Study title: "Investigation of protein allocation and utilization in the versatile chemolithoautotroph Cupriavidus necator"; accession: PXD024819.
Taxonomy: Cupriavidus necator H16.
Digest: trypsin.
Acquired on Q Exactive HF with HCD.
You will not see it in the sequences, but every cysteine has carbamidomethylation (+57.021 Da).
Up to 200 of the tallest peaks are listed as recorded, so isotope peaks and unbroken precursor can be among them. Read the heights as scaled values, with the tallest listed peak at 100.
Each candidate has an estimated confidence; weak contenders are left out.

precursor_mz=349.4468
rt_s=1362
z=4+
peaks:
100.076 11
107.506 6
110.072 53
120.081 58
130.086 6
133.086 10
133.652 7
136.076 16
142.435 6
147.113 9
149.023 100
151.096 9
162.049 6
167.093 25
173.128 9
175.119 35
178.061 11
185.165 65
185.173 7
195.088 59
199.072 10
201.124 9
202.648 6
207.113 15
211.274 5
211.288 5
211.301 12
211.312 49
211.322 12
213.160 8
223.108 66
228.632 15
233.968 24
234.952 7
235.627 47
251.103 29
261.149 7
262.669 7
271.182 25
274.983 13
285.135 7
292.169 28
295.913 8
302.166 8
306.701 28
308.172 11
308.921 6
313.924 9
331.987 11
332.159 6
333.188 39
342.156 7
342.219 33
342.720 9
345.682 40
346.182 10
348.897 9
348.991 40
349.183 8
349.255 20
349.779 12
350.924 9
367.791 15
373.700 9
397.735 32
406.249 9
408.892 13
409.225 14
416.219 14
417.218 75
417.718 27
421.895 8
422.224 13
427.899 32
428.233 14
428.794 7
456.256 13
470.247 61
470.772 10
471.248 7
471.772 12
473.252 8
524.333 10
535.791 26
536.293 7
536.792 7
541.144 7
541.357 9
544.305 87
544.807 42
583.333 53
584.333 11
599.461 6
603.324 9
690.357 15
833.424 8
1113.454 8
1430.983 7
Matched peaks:
y1 +R	175.119
y4 +PLR	541.357
y4^2+	271.182
y5^2+ +A	306.701
y6^2+ +A	342.219
y7^2+ +Q	406.249
y8^2+ +E	470.772
y9^2+ +F	544.305
y10^3+ +H	408.892
y11^3+ +G	427.899
b3 +LGH	308.172
y4-NH3	524.333
y4-NH3^2+	262.669
y7-NH3^2+	397.735
y9-NH3^2+	535.791
internal GHF	342.156
imm. H	110.072
imm. F	120.081
y6^2+ isotope	342.720
y10^3+ isotope	409.225
y11^3+ isotope	428.233
y9-NH3^2+ isotope	536.293
y9-NH3^2+ 2nd isotope	536.792
y9^2+ isotope	544.807
Sequences that fit: {"LGHFEQAAPLRR": "very high"}
PTMs: none; Chemical formula: C62H99N21O16; Calculated mass: 1393.7579 Da; Error: +0.2 ppm; Intensity explained: 30%; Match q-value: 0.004; Source protein: Enoyl-[acyl-carrier-protein] reductase [NADH] (fabI1, Q0K919); Organism: Cupriavidus necator; Order not shown by the fragments: P9-R11